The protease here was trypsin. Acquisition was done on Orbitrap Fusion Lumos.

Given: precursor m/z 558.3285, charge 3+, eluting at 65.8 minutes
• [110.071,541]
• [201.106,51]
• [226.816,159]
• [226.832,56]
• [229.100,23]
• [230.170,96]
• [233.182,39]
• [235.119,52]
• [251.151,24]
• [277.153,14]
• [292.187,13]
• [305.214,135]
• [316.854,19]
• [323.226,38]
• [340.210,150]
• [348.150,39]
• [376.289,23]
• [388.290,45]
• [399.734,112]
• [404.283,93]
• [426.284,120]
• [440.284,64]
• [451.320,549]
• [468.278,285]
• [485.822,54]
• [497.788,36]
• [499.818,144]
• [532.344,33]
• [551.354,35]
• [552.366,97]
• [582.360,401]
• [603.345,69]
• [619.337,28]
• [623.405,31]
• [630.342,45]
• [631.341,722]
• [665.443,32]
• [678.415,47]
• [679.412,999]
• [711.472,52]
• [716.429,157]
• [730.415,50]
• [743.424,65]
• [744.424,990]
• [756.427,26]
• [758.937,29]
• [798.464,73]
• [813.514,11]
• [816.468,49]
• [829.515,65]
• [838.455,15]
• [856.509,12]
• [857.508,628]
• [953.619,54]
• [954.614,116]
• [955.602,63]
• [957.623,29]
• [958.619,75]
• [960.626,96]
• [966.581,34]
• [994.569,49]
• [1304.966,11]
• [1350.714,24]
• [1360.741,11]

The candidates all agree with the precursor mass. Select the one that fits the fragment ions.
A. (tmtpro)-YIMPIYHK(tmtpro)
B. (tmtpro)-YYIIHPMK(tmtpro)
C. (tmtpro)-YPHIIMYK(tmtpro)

(B)
Totals of matched b and y ions: 3 for A, 11 for B and 3 for C.

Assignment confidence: very strong
Explained peaks: {"451.320": "y1", "582.360": "y2", "679.412": "y3", "340.210": "y3^2", "816.468": "y4", "468.278": "b1", "631.341": "b2", "744.424": "b3", "857.508": "b4", "994.569": "b5", "497.788": "b5^2", "798.464": "y4-H2O", "440.284": "a1", "716.429": "a3", "829.515": "a4", "201.106": "PM-CO internal", "229.100": "PM internal", "235.119": "HP internal", "251.151": "IH internal", "277.153": "YI internal", "110.071": "imm. H", "305.214": "whole tag"}